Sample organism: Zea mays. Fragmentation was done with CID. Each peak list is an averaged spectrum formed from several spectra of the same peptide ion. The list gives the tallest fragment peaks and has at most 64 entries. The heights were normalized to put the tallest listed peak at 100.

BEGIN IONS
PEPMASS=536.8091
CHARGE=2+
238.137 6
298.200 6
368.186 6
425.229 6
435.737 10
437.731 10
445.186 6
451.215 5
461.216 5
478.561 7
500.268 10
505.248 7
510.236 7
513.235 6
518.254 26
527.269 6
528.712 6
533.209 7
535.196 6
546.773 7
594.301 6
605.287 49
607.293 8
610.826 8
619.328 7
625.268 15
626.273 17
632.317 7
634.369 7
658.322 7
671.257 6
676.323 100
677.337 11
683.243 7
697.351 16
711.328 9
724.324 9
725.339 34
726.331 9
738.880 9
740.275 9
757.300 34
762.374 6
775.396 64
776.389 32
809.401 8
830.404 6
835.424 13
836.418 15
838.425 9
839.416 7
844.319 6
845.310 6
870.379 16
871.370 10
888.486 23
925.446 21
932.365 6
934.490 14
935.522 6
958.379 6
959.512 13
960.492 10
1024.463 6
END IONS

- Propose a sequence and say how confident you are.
  1. LAIVASGAASGR (prob. 0.99)

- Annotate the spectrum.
  298.200	b3
435.737	y10-18^2
518.254	y6
605.287	y7
658.322	y8-18
676.323	y8
677.337	y8 13C
775.396	y9
776.389	y9 13C
888.486	y10
959.512	y11

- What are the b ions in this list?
  b3.

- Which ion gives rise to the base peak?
  The peak at m/z 676.323 is assigned to y8, which represents the last 8 residues (ASGAASGR), charge 1+.

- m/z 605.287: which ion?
  The identity of the m/z 605.287 peak is y7: the last 7 residues (SGAASGR), charge 1+.